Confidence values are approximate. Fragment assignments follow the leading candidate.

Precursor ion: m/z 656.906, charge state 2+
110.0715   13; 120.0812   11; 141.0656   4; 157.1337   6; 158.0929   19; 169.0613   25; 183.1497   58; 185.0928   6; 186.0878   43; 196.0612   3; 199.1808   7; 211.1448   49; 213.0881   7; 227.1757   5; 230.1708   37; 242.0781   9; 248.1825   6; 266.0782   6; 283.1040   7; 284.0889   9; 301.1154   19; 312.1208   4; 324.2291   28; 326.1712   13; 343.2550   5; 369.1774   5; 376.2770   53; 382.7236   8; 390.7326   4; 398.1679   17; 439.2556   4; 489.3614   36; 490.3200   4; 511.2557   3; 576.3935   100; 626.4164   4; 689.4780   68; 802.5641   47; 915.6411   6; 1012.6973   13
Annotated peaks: 376.2770 y1; 489.3614 y2; 576.3935 y3; 689.4780 y4; 802.5641 y5; 915.6411 y6; 1012.6973 y7; 186.0878 b2; 301.1154 b3; 398.1679 b4; 511.2557 b5; 169.0613 b2-17; 283.1040 b3-18; 284.0889 b3-17; 158.0929 a2; 183.1497 internal-PI-28; 185.0928 internal-DP-28; 199.1808 internal-IL-28; 211.1448 internal-PI; 213.0881 internal-DP; 227.1757 internal-IL; 324.2291 internal-PIL; 326.1712 internal-DPI; 439.2556 internal-DPIL; 230.1708 whole tag
Possible peptides:
- NADPILISLK(tmt) (confident, 99%)
Calculated monoisotopic mass: 1311.7965 Da
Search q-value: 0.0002
Protein's organism: Mus musculus
Neutral mass: 1311.797 Da
Residues whose order the peaks leave open: N1-A2

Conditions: This one is from Mus musculus. Sample conditions: material: brain myelin; mixed conditions: wild type and FA2H knockout at 6, 13 and 17 months. The protease used was trypsin. Run on LTQ Orbitrap Velos. Where isotope peaks gave a fragment's charge, it was converted to its singly charged m/z.